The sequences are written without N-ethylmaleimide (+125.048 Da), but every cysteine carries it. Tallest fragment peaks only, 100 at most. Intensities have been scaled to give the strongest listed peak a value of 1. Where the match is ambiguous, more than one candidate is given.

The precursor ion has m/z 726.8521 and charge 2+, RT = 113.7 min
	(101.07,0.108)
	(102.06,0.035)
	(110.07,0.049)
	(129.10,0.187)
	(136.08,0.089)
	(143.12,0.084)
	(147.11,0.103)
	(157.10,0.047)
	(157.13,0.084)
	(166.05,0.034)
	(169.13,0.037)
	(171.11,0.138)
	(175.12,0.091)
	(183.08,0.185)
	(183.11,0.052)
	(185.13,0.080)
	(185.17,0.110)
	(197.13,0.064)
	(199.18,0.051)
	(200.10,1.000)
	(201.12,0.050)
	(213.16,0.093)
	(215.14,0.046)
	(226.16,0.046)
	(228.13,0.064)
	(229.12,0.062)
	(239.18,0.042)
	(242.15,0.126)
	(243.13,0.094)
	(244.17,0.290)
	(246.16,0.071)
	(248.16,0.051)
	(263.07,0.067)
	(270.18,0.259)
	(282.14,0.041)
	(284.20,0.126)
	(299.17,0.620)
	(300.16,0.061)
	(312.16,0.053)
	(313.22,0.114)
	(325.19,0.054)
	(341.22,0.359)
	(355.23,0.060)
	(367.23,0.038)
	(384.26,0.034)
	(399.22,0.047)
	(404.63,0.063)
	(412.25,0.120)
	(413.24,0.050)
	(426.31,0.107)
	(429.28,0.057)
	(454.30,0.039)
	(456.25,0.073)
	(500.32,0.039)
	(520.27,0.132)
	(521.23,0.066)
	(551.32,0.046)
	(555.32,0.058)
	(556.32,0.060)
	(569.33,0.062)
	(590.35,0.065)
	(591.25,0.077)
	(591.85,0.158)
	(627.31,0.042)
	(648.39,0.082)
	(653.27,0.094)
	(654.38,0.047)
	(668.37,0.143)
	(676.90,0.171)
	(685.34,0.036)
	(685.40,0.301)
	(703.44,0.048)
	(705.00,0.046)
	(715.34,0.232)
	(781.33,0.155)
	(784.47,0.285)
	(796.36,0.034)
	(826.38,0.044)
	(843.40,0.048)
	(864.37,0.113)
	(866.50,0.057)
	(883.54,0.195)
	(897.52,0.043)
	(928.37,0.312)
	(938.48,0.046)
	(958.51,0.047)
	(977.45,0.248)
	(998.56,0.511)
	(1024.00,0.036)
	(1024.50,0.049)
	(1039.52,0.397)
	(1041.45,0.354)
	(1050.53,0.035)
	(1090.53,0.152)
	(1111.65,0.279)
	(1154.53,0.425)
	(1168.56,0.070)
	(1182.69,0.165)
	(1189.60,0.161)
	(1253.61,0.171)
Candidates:
* AQVIIM[Oxidation]QSYCR | high, 99%
Calculated monoisotopic mass: 1451.6901 Da
Precursor mass error: -0.3 ppm
Matched intensity: 37%
Backbone bonds with an ion: 8 of 10
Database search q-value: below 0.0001
Order not fixed by the main ion series: A1-Q2, S8-Y9
Annotation:
| m/z | ion |
|---|---|
| 101.07 | Q immonium |
| 136.08 | Y immonium |
| 175.12 | y1 |
| 183.08 | b2-NH3 |
| 200.10 | b2 |
| 282.14 | b3-NH3 |
| 299.17 | b3 |
| 384.26 | a4 |
| 412.25 | b4 |
| 521.23 | y7(2+) |
| 627.31 | y9(2+) |
| 653.27 | y4 |
| 781.33 | y5 |
| 864.37 | y6-CH4SO |
| 928.37 | y6 |
| 977.45 | y7-CH4SO |
| 1041.45 | y7 |
| 1050.53 | b9 |
| 1090.53 | y8-CH4SO |
| 1154.53 | y8 |
| 1189.60 | y9-CH4SO |
| 1253.61 | y9 |
Likely interfering peptide: VGIAIDVVGQAGKPK (2+), giving y1 147.11, b2 157.10, y2 244.17, b3 270.18, b4 341.22, y4 429.28, b5 454.30, y5 500.32, b6 569.33, y7 685.40, y8 784.47, y9 883.54, y10 998.56, y11 1111.65, y12 1182.69

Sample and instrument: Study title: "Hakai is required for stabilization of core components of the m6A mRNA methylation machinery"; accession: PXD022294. The sample was prepared from Drosophila melanogaster. Sample conditions: strain: S2R+; material: cells; genotype: control knockdown (lacZ dsRNA). Proteins were subjected to digestion with trypsin. Spectra from Q Exactive Plus, fragmentation method HCD.